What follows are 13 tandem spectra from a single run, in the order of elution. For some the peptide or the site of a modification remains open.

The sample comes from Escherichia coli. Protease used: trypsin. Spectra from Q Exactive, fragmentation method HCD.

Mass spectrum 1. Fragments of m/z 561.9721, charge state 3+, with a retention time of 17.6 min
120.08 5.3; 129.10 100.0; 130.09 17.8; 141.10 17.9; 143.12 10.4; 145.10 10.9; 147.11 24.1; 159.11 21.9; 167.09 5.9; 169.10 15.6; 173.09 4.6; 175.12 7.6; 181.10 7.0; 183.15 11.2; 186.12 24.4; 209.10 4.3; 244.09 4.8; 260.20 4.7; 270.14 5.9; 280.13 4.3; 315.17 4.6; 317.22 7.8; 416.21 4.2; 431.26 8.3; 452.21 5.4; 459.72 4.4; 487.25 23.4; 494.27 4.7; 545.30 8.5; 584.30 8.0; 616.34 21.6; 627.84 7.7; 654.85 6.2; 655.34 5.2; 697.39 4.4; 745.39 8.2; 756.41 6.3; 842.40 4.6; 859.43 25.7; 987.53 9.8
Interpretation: ATK[+57.0215]EPIKNEANNGLK 35%; or [+57.0215]-ATKEPIKNEANNGLK 25%; or ATKE[+57.0215]PIKNEANNGLK 15%
Positional isomers that this scan does not fully resolve.
Neutral mass: 1682.894 Da
Peak annotations, taking the likeliest candidate:
129.10	y1-18
130.09	y1-17
145.10	a2
147.11	y1
159.11	y3(2+)
173.09	b2
244.09	internal NE
260.20	y2
315.17	internal K[+57.0215]E
317.22	y3
416.21	internal TK[+57.0215]E
431.26	y4
487.25	b4
494.27	y9(2+)
545.30	y5
584.30	b5
616.34	y6
654.85	y12-18(2+)
655.34	y12-17(2+)
697.39	b6
745.39	y7
756.41	y13(2+)
842.40	y8-17
859.43	y8
987.53	y9

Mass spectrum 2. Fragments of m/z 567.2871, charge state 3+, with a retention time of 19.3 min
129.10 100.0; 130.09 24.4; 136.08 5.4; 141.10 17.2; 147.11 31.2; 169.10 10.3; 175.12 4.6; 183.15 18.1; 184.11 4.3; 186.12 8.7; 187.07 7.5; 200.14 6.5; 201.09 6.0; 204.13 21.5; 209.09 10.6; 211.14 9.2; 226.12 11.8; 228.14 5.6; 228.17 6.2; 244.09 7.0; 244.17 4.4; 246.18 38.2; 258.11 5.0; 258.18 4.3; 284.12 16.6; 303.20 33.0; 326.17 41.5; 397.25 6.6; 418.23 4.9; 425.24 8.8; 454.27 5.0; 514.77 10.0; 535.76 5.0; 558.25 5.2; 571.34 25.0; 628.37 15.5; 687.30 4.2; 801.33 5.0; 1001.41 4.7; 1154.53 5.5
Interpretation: [+57.0215]-DKGEAENEAKPIDVK 45%; or DK[+57.0215]GEAENEAKPIDVK 15%; or DKGE[+57.0215]AENEAKPIDVK 5%; or D[+57.0215]KGEAENEAKPIDVK 5%
Positional isomers that this scan does not fully resolve.
Neutral mass: 1698.839 Da
Peak annotations, taking the likeliest candidate:
129.10	y1-18
130.09	y1-17
147.11	y1
228.17	y2-18
246.18	y2
258.11	internal GEA
284.12	b2-17
326.17	internal PID
425.24	internal PIDV
454.27	internal KPID
558.25	b5
571.34	y5
687.30	b6
801.33	b7
1001.41	b9

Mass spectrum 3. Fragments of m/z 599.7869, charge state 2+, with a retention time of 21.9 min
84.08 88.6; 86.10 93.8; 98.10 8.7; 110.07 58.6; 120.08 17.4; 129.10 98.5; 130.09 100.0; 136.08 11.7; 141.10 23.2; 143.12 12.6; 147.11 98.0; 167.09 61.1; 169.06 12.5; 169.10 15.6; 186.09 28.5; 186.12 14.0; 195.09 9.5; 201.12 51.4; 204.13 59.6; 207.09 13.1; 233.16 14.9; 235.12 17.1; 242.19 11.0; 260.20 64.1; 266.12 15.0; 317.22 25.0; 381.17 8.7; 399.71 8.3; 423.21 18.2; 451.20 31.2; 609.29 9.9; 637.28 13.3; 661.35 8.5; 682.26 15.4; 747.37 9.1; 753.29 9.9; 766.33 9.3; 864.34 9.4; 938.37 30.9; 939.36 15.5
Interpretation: [+57.0215]-DIDGHDAASIK 15%; or DIDGHD[+57.0215]AASIK 10%; or DIDGH[+57.0215]DAASIK 10%
Positional isomers that this scan does not fully resolve.
Neutral mass: 1197.559 Da
Peak annotations, taking the likeliest candidate:
84.08	imm K-17
86.10	imm L/I
110.07	imm H
129.10	y1-18
130.09	y1-17
147.11	y1
242.19	y2-18
260.20	y2
399.71	y8(2+)
939.36	b9

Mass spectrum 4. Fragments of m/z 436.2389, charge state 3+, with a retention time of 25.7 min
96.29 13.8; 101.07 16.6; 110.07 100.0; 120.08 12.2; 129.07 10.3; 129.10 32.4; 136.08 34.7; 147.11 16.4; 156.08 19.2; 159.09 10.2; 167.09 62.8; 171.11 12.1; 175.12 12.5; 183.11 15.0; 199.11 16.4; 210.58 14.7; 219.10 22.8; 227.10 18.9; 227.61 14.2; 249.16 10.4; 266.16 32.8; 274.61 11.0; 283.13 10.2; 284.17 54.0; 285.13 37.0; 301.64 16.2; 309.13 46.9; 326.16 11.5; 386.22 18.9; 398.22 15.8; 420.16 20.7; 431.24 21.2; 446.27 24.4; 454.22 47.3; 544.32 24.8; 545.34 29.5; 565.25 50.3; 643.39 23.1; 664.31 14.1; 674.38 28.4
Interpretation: [+57.0215]-HNQQVVLFHK 40%; or H[+57.0215]NQQVVLFHK 30%
Positional isomers that this scan does not fully resolve.
Neutral mass: 1305.695 Da
Peak annotations, taking the likeliest candidate:
101.07	imm Q
110.07	imm H
120.08	imm F
129.10	y1-18
147.11	y1
167.09	a1
210.58	b3-17(2+)
219.10	b3(2+)
266.16	y2-18
274.61	b4-17(2+)
283.13	b4(2+)
284.17	y2
285.13	internal FH
309.13	b2
398.22	internal LFH
420.16	b3-17
431.24	y3
544.32	y4
565.25	b4
643.39	y5
664.31	b5

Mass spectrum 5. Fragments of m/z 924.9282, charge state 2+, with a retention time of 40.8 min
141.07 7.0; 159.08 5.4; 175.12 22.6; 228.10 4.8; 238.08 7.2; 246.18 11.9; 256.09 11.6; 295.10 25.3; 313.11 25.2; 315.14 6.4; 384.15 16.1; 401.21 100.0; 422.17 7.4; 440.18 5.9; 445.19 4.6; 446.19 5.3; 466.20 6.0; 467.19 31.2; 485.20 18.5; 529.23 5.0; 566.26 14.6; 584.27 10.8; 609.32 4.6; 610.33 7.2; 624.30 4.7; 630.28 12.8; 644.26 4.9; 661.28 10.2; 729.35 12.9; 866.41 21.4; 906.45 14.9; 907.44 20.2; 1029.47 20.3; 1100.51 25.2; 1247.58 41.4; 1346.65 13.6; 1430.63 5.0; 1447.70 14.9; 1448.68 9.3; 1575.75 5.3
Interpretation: [+57.0215]-ESGATVFAYHVNDPER 55%; or E[+57.0215]SGATVFAYHVNDPER 10%
Positional isomers that this scan does not fully resolve.
Neutral mass: 1847.842 Da
Peak annotations, taking the likeliest candidate:
159.08	a1
175.12	y1
256.09	b2-18
313.11	b3-18
384.15	b4-18
401.21	y3
466.20	internal HVND
485.20	b5-18
584.27	b6-18
624.30	y10(2+)
630.28	y5
729.35	y6
866.41	y7
1029.47	y8
1100.51	y9
1247.58	y10
1346.65	y11
1430.63	b13-18
1447.70	y12
1575.75	y14

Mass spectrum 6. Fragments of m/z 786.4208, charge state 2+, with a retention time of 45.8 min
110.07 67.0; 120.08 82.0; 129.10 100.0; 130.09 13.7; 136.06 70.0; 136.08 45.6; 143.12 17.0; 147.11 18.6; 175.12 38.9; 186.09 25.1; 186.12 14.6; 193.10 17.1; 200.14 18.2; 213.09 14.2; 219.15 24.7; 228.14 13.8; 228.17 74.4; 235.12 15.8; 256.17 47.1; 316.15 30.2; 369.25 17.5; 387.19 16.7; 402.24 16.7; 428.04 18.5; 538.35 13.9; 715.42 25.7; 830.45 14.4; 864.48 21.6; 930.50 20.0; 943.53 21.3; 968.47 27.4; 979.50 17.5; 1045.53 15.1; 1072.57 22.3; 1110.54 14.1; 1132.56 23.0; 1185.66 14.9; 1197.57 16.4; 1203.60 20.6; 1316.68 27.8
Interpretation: SDLALELDGAK[+57.0215]NLR 70%
Neutral mass: 1570.827 Da
Peak annotations:
175.12	y1
316.15	b3
387.19	b4
715.42	y6
830.45	y7
943.53	y8
1072.57	y9
1185.66	y10

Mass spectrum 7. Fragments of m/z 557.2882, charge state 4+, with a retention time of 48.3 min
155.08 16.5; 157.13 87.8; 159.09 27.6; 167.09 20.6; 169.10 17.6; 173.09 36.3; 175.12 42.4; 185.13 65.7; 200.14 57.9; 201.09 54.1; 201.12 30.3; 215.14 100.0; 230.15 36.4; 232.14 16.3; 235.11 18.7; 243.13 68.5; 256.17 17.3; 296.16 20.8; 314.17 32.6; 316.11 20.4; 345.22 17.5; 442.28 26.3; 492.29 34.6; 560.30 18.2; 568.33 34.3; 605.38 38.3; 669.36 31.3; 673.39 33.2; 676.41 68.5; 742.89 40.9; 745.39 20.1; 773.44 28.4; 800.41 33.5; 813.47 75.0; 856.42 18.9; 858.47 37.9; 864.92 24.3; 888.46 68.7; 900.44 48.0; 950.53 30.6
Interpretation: IEALAEDFSDK[+57.0215]HHALFLGR 55%; or IEALAEDFSDKH[+57.0215]HALFLGR 15%
Positional isomers that this scan does not fully resolve.
Neutral mass: 2225.124 Da
Peak annotations, taking the likeliest candidate:
157.13	internal AL-28
173.09	internal EA-28
175.12	y1
185.13	internal AL
201.09	internal EA
215.14	a2
232.14	y2
235.11	internal FS
243.13	b2
256.17	internal ALA
296.16	b3-18
314.17	b3
316.11	internal AED
345.22	y3
492.29	y4
568.33	y9(2+)
605.38	y5
669.36	y11(2+)
676.41	y6
742.89	y12(2+)
800.41	y13(2+)
813.47	y7
864.92	y14(2+)
900.44	y15(2+)
950.53	y8

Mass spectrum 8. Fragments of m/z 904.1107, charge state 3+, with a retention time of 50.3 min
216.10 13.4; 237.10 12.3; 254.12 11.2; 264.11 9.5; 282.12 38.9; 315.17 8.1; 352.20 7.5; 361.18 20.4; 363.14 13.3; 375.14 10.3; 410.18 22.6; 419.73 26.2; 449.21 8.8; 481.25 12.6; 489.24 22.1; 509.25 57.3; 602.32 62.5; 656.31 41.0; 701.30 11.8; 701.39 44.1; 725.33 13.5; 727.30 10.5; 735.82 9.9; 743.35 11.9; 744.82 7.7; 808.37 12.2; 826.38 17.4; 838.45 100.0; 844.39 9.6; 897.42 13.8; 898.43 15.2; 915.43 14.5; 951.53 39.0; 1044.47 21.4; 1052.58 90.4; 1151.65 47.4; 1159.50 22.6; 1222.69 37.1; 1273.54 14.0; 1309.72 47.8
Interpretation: H[+57.0215]SQVFSTAEDNQSAVTIHVLQGER 40%; or [+57.0215]-HSQVFSTAEDNQSAVTIHVLQGER 30%
Positional isomers that this scan does not fully resolve.
Neutral mass: 2709.310 Da
Peak annotations, taking the likeliest candidate:
216.10	internal SQ
254.12	a2
264.11	b2-18
282.12	b2
315.17	internal SQV
352.20	internal TIH
361.18	y3
410.18	b3
419.73	y7(2+)
449.21	b8-18(2+)
481.25	a4
489.24	y4
509.25	b4
602.32	y5
656.31	b5
701.30	b12(2+)
701.39	y6
725.33	b6-18
735.82	b13-18(2+)
743.35	b6
744.82	b13(2+)
826.38	b7-18
838.45	y7
844.39	b7
897.42	b8-18
898.43	p-17(3+)
915.43	b8
951.53	y8
1044.47	b9
1052.58	y9
1151.65	y10
1159.50	b10
1222.69	y11
1273.54	b11
1309.72	y12

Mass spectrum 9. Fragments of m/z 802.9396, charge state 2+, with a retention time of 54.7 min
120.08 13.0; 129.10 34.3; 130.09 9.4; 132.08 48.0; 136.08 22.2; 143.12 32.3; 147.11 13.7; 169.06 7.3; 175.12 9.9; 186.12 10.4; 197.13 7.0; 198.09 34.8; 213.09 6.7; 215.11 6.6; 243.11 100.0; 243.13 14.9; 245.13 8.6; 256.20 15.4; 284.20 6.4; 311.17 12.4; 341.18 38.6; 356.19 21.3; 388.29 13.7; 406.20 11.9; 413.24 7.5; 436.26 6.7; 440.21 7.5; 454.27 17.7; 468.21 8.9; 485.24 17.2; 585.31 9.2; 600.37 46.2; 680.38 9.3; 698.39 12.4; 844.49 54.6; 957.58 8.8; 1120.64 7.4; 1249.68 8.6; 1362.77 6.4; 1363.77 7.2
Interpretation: [+57.0215]-GQIEYIPFPDKLK 65%
Neutral mass: 1603.865 Da
Peak annotations:
120.08	imm F
129.10	y1-18
130.09	y1-17
136.08	imm Y
147.11	y1
213.09	internal PD
215.11	a2
243.11	b2
243.13	internal IE
245.13	internal PF
341.18	internal PDK
356.19	b3
388.29	y3
406.20	internal IEY
454.27	internal PDKL
468.21	b4-17
485.24	b4
585.31	internal PFPDK
600.37	y5
698.39	internal PFPDKL
844.49	y7
957.58	y8
1120.64	y9
1249.68	y10
1362.77	y11
1363.77	y11 M+1

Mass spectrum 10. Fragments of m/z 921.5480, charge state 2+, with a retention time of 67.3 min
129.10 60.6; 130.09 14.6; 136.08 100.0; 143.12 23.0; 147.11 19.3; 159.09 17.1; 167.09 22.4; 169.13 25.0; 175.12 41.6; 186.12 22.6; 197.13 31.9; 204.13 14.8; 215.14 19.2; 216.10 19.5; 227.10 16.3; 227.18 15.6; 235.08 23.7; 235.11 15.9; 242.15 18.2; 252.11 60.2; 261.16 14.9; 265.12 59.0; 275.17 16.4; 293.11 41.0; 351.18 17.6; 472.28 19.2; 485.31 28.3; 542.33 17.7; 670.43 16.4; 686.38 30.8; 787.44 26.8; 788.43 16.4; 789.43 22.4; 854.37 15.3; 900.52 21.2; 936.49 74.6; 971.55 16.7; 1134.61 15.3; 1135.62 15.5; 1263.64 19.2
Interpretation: GVFSSQLQLLVK[+57.0215]PIAGK 35%
Neutral mass: 1841.081 Da
Peak annotations:
129.10	a2
130.09	y1-17
147.11	y1
186.12	y2-18
204.13	y2
275.17	y3
485.31	y5
670.43	y6

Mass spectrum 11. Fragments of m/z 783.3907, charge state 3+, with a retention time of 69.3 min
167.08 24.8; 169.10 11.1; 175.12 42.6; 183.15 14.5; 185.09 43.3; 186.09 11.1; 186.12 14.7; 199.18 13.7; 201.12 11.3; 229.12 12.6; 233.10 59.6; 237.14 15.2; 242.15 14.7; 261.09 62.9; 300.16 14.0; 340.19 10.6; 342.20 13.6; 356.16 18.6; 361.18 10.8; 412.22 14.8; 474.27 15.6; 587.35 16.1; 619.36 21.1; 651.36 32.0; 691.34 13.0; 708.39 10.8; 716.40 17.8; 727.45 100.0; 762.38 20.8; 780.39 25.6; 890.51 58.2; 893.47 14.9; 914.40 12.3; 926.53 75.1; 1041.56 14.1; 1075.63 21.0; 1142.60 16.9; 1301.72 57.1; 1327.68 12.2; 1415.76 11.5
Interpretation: EMLLDAMENPEK[+57.0215]YPQLTIR 40%
Neutral mass: 2347.150 Da
Peak annotations:
175.12	y1
186.12	y3-18(2+)
201.12	internal LD-28
229.12	internal LD
233.10	a2
242.15	internal QL
261.09	b2
300.16	internal LDA
342.20	internal LLD
356.16	b3-18
412.22	internal PEK[+57.0215]
651.36	y10(2+)
708.39	y11(2+)
727.45	y6
890.51	y7
1075.63	y8
1301.72	y10
1415.76	y11

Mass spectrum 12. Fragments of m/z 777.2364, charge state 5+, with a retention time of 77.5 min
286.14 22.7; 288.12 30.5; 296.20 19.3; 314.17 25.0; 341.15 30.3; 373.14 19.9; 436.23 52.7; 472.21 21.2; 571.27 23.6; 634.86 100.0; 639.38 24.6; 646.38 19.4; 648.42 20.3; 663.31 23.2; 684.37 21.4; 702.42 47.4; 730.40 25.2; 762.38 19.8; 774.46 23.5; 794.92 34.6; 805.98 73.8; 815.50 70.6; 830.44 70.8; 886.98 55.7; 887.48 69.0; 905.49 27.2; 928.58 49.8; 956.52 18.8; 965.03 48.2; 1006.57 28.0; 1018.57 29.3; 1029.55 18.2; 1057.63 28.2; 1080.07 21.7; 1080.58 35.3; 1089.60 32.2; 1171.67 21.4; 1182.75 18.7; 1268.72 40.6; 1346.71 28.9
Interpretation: [+57.0215]-GLAHPLKPVVLLGSNGLTEGVLAEIEQALEHHELIK 65%; or GLAH[+57.0215]PLKPVVLLGSNGLTEGVLAEIEQALEHHELIK 10%
Positional isomers that this scan does not fully resolve.
Neutral mass: 3881.146 Da
Peak annotations, taking the likeliest candidate:
286.14	internal EGV
288.12	internal TEG
296.20	internal PVV
314.17	internal LAE
436.23	b4
639.38	y5
648.42	b12(2+)
730.40	y12(2+)
774.46	b7
794.92	y13(2+)
805.98	b16(2+)
830.44	y14(2+)
886.98	y15(2+)
887.48	y7-18
905.49	y7
956.52	y17-17(2+)
965.03	y17(2+)
1018.57	y8
1029.55	y18(2+)
1080.07	y19(2+)
1080.58	y19(2+) M+1
1089.60	y9
1182.75	b11
1268.72	b25(2+)
1346.71	y11

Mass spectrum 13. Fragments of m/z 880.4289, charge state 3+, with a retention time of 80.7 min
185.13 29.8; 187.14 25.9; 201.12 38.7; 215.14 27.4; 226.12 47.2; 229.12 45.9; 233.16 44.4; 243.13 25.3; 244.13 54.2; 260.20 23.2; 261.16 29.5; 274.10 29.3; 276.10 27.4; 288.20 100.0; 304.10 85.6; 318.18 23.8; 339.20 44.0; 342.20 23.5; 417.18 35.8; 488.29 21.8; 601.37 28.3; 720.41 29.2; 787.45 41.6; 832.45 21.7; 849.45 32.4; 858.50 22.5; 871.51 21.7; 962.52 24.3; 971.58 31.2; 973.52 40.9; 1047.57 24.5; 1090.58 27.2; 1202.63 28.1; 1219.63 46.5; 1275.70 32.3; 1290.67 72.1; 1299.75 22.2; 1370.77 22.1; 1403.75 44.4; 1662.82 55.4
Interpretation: [+57.0215]-MDIIFYHPTFDTQWWIEALR 40%
Neutral mass: 2638.265 Da
Peak annotations:
276.10	a2
288.20	y2
304.10	b2
342.20	internal DII
417.18	b3
488.29	y4
601.37	y5
787.45	y6
973.52	y7
1202.63	y9
1662.82	y13